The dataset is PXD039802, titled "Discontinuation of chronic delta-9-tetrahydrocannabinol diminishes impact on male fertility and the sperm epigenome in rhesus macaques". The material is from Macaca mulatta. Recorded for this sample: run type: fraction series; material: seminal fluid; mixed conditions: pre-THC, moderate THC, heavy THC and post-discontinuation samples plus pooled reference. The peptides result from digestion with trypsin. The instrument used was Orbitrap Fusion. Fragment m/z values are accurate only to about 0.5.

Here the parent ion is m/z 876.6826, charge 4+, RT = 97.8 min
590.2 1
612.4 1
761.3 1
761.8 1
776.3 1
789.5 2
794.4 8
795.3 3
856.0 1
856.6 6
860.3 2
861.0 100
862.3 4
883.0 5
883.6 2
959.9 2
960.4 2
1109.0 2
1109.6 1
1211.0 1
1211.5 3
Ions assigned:
794.4 b_4
795.3 b_4 isotope
Match: [TMTpro]-ESSWPQGFGQLTQLGM[Oxidation]EQHYELGEYIR
ID confidence: tentative